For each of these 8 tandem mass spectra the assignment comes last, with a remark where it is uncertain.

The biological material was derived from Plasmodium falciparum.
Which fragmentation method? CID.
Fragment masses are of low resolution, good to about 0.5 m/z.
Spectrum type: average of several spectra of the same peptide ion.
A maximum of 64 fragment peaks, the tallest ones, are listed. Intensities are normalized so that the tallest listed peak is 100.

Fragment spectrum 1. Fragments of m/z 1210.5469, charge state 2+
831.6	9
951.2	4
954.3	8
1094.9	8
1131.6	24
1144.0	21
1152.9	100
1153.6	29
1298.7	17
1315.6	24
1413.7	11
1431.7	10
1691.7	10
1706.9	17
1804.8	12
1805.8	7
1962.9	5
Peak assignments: {"y7": 831.6, "y10": 1131.6, "y11": 1298.7, "y12": 1413.7, "y14": 1691.7, "y15": 1804.8, "y12-H3PO4": 1315.6, "y15-H3PO4": 1706.9, "y17-H3PO4^2+": 954.3, "b18-H3PO4": 1962.9, "y15 isotope": 1805.8}
ID: TLSNSILYDDS[Phospho]GNEIKDDNVK
Confidence: 90%
Mods: phosphorylation on S11 | Elemental formula: C98H159N26O43P | Share of listed intensity explained: 45% | Backbone bonds with an ion: 6 of 20

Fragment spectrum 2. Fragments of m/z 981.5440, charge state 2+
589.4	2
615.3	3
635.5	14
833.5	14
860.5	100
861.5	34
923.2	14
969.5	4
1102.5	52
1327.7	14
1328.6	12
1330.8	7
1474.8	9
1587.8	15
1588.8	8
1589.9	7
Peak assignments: {"y5": 635.5, "y9": 1102.5, "b8": 860.5, "b12": 1327.7, "b13": 1474.8, "b14": 1587.8, "b5-H2O": 615.3, "b8 isotope": 861.5, "b12 isotope": 1328.6, "b14 isotope": 1588.8}
ID: RYITVGGIPLQEFINNK
Confidence: 90%
Mods: none | Elemental formula: C90H144N24O25 | Share of listed intensity explained: 84% | Backbone bonds with an ion: 4 of 16

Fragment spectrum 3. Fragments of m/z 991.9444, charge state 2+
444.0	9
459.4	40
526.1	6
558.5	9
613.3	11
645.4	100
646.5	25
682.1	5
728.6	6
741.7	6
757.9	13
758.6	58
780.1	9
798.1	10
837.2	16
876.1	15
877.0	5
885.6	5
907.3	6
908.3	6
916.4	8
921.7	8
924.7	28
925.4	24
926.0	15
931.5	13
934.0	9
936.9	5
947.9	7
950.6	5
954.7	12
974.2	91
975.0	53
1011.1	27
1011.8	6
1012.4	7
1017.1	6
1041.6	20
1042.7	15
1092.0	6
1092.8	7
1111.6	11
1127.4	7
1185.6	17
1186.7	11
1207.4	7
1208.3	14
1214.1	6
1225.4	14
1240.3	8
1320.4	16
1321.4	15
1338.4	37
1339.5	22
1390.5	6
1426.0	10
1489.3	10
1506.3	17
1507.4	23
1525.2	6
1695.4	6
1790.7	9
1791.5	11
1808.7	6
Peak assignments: {"y4": 459.4, "y5": 558.5, "y6": 645.4, "y7": 758.6, "y9": 954.7, "y10": 1041.6, "y12": 1185.6, "b7": 798.1, "b12": 1225.4, "b13": 1338.4, "b18": 1808.7, "y11-NH3": 1111.6, "y17-H2O^2+": 876.1, "b5-H3PO4": 526.1, "b6-H3PO4": 613.3, "b7-H2O": 780.1, "b8-H2O": 837.2, "b9-NH3": 925.4, "b10-NH3": 1012.4, "b12-H3PO4": 1127.4, "b12-H2O": 1207.4, "b12-NH3": 1208.3, "b13-H3PO4": 1240.3, "b13-H2O": 1320.4, "b18-H2O": 1790.7, "y6 isotope": 646.5, "y10 isotope": 1042.7, "y12 isotope": 1186.7, "b13-H2O isotope": 1321.4, "b13 isotope": 1339.5, "b18-H2O isotope": 1791.5}
ID: [Acetyl]-GDNNT[Phospho]SSGSSPVLSVGNIR
Confidence: 50%
Next best: [Acetyl]-GDNNTS[Phospho]SGSSPVLSVGNIR (confidence 30%); [Acetyl]-GDNNTSS[Phospho]GSSPVLSVGNIR (confidence 20%)
These differ only in where the modification sits.

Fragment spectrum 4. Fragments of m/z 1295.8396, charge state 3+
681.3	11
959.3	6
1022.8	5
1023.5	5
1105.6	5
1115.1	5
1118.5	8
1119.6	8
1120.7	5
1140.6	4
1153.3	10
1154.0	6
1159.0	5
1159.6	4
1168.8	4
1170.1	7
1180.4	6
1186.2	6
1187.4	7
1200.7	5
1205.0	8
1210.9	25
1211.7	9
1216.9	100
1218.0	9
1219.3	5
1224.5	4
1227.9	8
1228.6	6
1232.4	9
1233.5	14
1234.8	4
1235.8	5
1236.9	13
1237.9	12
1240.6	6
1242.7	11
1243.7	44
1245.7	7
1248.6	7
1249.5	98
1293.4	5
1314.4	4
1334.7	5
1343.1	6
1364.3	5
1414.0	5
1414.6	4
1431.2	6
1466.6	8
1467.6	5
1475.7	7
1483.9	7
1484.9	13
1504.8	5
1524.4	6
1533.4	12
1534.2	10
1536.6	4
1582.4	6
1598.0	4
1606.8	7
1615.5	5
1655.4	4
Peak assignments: {"y9": 1118.5, "y10": 1233.5, "y11": 1414.6, "y19^2+": 1249.5, "b5": 681.3, "b12": 1536.6, "b18^2+": 1153.3, "b19^2+": 1236.9, "b19-H3PO4^2+": 1187.4, "b19-NH3^2+ or b19-H2O^2+": 1227.9}
ID: [Acetyl]-MDMNFGFC[Carbamidomethyl]DDNFFEQGHK[Acetyl]S[Phospho]T[Phospho]DKEEIEELTK
Confidence: 65%
Next best: [Acetyl]-MDMNFGFC[Carbamidomethyl]DDNFFEQGHKS[Phospho]TDK[Acetyl]EEIEELT[Phospho]K (confidence 15%); [Acetyl]-MDMNFGFC[Carbamidomethyl]DDNFFEQGHKST[Phospho]DK[Acetyl]EEIEELT[Phospho]K (confidence 5%)
These differ only in where the modification sits.

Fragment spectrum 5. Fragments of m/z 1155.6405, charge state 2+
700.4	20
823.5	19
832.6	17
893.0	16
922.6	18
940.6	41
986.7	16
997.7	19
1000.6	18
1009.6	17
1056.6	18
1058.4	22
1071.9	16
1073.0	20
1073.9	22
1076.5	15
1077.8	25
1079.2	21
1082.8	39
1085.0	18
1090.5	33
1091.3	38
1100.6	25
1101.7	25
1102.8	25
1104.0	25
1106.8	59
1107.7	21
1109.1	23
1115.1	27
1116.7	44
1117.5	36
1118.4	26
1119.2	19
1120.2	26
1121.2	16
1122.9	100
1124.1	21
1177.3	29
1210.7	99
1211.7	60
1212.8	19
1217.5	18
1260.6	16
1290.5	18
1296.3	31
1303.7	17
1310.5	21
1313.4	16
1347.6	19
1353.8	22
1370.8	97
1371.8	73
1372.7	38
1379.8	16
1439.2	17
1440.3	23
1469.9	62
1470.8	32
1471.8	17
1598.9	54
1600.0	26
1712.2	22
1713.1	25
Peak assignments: {"y6": 700.4, "y9": 1000.6, "y11": 1210.7, "y12": 1370.8, "y13": 1469.9, "y14": 1598.9, "y19^2+": 1091.3, "b8": 940.6, "b9": 1100.6, "y12-NH3": 1353.8, "b7-H2O": 823.5, "b8-H2O": 922.6, "b12-H2O": 1379.8, "y11 isotope": 1211.7, "y12 isotope": 1371.8, "y13 isotope": 1470.8, "y14 isotope": 1600.0}
ID: EKDILLEVC[Carbamidomethyl]PISNVLLNNVK
Confidence: 90%
Mods: carbamidomethylation on C9 | Elemental formula: C102H176N26O32S | Share of listed intensity explained: 38% | Backbone bonds with an ion: 7 of 19 | Species: Plasmodium falciparum

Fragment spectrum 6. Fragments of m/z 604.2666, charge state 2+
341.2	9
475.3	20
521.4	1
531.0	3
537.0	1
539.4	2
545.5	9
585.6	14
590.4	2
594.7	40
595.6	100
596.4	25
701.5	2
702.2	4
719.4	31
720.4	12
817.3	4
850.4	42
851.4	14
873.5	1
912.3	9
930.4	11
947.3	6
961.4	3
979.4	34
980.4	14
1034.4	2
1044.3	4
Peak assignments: {"y4": 475.3, "y6": 719.4, "y7": 850.4, "y8": 979.4, "b8": 947.3, "y6-H2O": 701.5, "y6-NH3": 702.2, "y8-H2O": 961.4, "b3-NH3": 341.2, "b7-NH3": 817.3, "b8-NH3": 930.4, "b9-NH3": 1044.3, "precursor-H2O^2+": 595.6, "y6 isotope": 720.4, "y7 isotope": 851.4, "y8 isotope": 980.4}
ID: NNEMDETINK
Confidence: 99%
Mods: none | Elemental formula: C47H78N14O21S | Share of listed intensity explained: 74% | Backbone bonds with an ion: 5 of 9 | Species: Plasmodium falciparum

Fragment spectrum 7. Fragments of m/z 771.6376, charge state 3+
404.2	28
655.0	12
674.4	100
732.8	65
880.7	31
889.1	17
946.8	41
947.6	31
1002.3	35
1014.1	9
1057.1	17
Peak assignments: {"b3": 404.2}
ID: NC[Carbamidomethyl]EMDYLLS[Phospho]DC[Carbamidomethyl]DDRKGNK
Confidence: 45%
Next best: NC[Carbamidomethyl]EMDY[Phospho]LLSDC[Carbamidomethyl]DDRKGNK (confidence 15%)
These differ only in where the modification sits.

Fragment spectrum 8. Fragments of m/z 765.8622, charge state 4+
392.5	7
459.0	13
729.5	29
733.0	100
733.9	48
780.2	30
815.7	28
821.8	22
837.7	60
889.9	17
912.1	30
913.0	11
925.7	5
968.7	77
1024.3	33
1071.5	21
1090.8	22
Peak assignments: {"y8": 1071.5, "y11^2+": 729.5, "y12^2+": 780.2, "y13^2+": 837.7, "y15^2+": 968.7, "y17^2+": 1090.8, "b19^3+": 815.7, "b7-H3PO4^2+": 392.5, "b15-H3PO4^2+": 889.9}
ID: KKKDTLS[Phospho]DEDFDTIC[Carbamidomethyl]LYYENLNKK
Confidence: 50%
Next best: KKKDT[Phospho]LSDEDFDTIC[Carbamidomethyl]LYYENLNKK (confidence 30%); KKKDTLSDEDFDT[Phospho]IC[Carbamidomethyl]LYYENLNKK (confidence 5%)
These differ only in where the modification sits.